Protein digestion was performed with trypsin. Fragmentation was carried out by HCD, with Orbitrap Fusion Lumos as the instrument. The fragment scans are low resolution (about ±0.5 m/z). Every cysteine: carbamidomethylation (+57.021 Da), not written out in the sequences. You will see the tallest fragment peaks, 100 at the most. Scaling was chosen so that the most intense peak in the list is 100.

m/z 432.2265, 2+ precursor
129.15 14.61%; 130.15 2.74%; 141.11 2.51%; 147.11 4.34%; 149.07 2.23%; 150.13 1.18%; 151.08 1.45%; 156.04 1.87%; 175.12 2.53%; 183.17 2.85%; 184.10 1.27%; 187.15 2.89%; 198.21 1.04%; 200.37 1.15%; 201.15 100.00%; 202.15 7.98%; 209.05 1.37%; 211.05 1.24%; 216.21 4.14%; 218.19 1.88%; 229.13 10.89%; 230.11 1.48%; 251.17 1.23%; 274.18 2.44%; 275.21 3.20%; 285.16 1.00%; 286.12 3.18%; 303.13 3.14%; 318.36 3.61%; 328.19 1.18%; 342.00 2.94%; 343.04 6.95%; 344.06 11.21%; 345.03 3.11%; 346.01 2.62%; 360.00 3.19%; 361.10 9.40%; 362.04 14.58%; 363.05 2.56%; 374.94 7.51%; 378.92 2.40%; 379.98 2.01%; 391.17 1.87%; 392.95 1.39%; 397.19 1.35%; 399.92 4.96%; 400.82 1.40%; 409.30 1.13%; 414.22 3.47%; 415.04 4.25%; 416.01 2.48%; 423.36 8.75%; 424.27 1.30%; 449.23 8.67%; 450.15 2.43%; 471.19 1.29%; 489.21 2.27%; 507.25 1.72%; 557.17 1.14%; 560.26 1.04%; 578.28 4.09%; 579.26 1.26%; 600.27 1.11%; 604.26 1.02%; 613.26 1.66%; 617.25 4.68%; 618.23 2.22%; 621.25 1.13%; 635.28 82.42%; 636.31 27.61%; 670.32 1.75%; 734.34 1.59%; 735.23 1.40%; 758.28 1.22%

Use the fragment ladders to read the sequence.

The precursor's neutral mass is 862.438 Da, given m/z 432.2265 and charge 2+.

Start at 19.018 (water plus a proton) and follow the y series from the C-terminus:
y1 147.11: +128.09 = K/Q
y2 275.21: +128.10 = K/Q
y3 362.04: +86.83 = S
y4 449.23: +87.19 = S
y5 578.28: +129.05 = E
y6 635.28: +57.00 = G
The whole peptide (MH+) lies 228.17 above the last y ion, matching a gap that fits D + L/I, or E + V, or M + P, or N + N (order open)

Here is the b series, read from the N-terminus and starting from a proton (1.007):
b2 229.13: +228.12 = a gap that fits D + L/I, or E + V, or M + P, or N + N (order open)
b3 286.12: +56.99 = G

Combined: {228.12}GESS(K/Q)(K/Q). These steps give only the mass of each gap.

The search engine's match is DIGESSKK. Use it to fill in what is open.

228.12 Da is DI, whose residues add up to 228.111.
Whole peptide: calculated 862.440 Da, measured 862.438.

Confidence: high, 99%
Ions assigned: 201.15 is a2; 635.28 is y6; 636.31 is y6 M+1; 129.15 is y1-H2O; 362.04 is y3; 229.13 is b2; 423.36 is prec-H2O++; 449.23 is y4; 617.25 is y6-H2O; 147.11 is y1; 578.28 is y5; 275.21 is y2; 286.12 is b3; 363.05 is y3 M+1; 450.15 is y4 M+1; 579.26 is y5 M+1